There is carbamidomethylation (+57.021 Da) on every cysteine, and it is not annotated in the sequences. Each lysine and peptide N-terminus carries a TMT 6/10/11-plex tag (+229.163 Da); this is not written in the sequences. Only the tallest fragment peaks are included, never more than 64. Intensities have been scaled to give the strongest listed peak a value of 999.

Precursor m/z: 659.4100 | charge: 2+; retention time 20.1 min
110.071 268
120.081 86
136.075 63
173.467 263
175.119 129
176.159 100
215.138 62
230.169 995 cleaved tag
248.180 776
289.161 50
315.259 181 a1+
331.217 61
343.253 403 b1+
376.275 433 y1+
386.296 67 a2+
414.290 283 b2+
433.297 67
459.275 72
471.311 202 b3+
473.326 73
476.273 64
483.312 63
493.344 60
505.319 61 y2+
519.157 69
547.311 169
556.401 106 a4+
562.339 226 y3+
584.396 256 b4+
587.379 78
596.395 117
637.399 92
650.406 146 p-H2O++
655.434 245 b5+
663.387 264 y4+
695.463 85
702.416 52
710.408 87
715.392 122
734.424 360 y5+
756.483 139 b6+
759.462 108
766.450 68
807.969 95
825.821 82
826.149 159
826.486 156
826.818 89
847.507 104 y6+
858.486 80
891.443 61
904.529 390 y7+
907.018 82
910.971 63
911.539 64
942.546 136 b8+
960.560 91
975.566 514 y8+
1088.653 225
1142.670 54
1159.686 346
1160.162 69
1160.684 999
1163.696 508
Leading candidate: LAGLATGEK
Confidence in the match: near certain, 99%
Mods: only the fixed ones | Precursor error: -1.1 ppm | Share of listed intensity explained: 46% | Bonds covered: 8 of 8 | Protein: Uncharacterized protein (CTHT_0007400, G0RYP3) | Location: 453-461 | Order not shown by the fragments: none

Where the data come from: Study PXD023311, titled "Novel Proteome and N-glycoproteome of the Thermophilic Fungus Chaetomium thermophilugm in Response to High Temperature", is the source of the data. Sample from Thermochaetoides thermophila. Recorded for this sample: strain: CGMCC 3.17990; material: mycelium; medium: CCM medium; time: 3 days growth; temperature: 30, 50 and 55 °C mixed in one TMT set; fraction: 11. Digestion was done with trypsin. MS instrument: Q Exactive Plus | fragmentation: HCD.